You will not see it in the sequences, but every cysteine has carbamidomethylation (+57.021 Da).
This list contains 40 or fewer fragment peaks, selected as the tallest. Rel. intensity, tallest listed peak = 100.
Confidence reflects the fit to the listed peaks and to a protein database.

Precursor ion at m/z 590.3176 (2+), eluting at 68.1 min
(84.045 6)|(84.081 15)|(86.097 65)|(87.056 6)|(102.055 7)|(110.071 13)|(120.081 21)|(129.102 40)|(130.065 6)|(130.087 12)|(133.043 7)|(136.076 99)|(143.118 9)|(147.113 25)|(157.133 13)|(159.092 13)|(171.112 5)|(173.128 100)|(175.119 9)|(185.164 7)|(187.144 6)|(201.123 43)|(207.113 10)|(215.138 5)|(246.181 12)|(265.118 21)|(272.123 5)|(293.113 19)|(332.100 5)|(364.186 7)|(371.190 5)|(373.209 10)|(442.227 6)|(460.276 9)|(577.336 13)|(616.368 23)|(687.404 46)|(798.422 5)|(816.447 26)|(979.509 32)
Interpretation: SLYEAGVDVVK
Reliability: 99%
Theoretical neutral mass: 1178.6183 Da | Mass error: +2.0 ppm | Matched intensity: 79% | Bond coverage: 7 of 10 | Precursor neutral mass: 1178.621 Da
Assigned peaks: a_2 (173.13), immonium Y (136.08), immonium L/I (86.10), y_7 (687.40), b_2 (201.12), y_1-H2O (129.10), y_9 (979.51), y_8 (816.45), y_1 (147.11), y_6 (616.37), internal YE-CO (265.12), internal YE (293.11), immonium K-NH3 (84.08), y_1-NH3 (130.09), y_2 (246.18), y_4 (460.28), immonium E (102.06), b_3 (364.19), immonium E-H2O (84.05), internal GVD (272.12), internal GVDV (371.19)

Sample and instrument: The digest was prepared with trypsin.